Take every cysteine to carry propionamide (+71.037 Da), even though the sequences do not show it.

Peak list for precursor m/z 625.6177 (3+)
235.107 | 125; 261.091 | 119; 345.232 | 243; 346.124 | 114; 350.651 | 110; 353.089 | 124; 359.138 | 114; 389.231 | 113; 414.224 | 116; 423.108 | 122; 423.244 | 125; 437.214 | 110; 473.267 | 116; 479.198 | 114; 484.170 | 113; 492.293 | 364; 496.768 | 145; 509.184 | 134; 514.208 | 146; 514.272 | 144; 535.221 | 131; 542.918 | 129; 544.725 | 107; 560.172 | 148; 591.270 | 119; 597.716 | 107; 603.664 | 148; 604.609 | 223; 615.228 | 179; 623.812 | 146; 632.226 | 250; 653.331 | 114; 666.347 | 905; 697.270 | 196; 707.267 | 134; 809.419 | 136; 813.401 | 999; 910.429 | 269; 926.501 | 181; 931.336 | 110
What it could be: {"MEGNAEESTLFCFAVR": "90%"}
Modifications: only the fixed ones
Elemental formula: C80H123N21O27S2
Mass error: -1.4 ppm
Intensity explained: 42%
Bonds covered: 7 of 15
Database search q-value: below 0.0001
Protein: Clathrin heavy chain 1 (CLTC, Q00610)
Precursor neutral mass: 1873.831 Da
Order not fixed by the main ion series: M1-E2, G3-E6, E7-S8, F13-R16
Explained peaks: 261.091 b2 | 346.124 internal EES | 492.293 y4 | 514.272 y8++ | 632.226 b6 | 666.347 y5 | 813.401 y6 | 926.501 y7 | 931.336 b9-H2O

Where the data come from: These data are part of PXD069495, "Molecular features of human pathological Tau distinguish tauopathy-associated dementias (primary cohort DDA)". The sample was prepared from Homo sapiens. enzyme=trypsin. Note that the instrument was timsTOF Pro.